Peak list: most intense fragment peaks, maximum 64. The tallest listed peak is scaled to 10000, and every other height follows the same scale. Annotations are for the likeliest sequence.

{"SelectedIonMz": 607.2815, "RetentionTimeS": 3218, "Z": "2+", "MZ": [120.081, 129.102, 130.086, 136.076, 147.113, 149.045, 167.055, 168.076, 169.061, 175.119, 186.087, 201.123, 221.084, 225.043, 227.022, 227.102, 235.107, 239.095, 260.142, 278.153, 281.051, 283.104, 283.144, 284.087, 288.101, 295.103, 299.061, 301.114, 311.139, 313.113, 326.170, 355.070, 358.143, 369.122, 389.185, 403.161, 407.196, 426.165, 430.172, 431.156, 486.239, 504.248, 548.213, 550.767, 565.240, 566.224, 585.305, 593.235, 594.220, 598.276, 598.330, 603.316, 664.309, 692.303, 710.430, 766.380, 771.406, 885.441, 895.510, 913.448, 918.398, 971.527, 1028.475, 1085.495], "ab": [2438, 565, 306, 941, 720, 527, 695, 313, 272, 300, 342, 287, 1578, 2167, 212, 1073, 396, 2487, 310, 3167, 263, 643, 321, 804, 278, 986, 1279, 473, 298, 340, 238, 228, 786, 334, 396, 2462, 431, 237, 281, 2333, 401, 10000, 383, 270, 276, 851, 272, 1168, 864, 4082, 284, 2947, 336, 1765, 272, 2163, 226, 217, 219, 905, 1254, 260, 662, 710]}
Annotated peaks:
y1+ +K: 147.113
y2+ +M: 278.153
y3+ +E: 407.196
y4+ +P: 504.248
y5+ +V: 603.316
y6+ +Y: 766.380
y7+ +F: 913.448
y8+ +D: 1028.475
y9+ +G: 1085.495
b2+ +QG: 186.087
b3+ +D: 301.114
y1-H2O+: 129.102
y1-NH3+: 130.086
y2-H2O+: 260.142
y3-H2O+: 389.185
y4-H2O+: 486.239
y5-H2O+: 585.305
b2-H2O+: 168.076
b2-NH3+: 169.061
b3-H2O+: 283.104
b3-NH3+: 284.087
b4-H2O+: 430.172
b4-NH3+: 431.156
b5-H2O+: 593.235
b5-NH3+: 594.220
b6-H2O+: 692.303
b8-H2O+: 918.398
p-H2O++: 598.276
int. PE: 227.102
int. FY-CO: 283.144
int. FY: 311.139
int. VPE: 326.170
int. PEM: 358.143
int. DFY: 426.165
imm F: 120.081
imm Y: 136.076
Possible peptides:
1. QGDFYVPEMK (prob. 99%)
PTMs: none
Monoisotopic mass: 1212.5485 Da
Precursor error: -0.1 ppm
Protein: Testis-expressed protein 264 (TEX264, Q9Y6I9)
Location: 187-196
Measured neutral mass: 1212.548 Da
Residues the ladder does not order: none

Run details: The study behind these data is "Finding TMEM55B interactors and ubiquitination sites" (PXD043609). Organism of origin: Homo sapiens. Sample conditions: strain: U2OS; material: cells; genotype: overexpression of TMEM55B-GFP; extract: GFP immunoprecipitation, gel bands. The proteins had been digested by trypsin. Tandem mass spectra were obtained on Orbitrap Fusion Lumos by means of HCD fragmentation.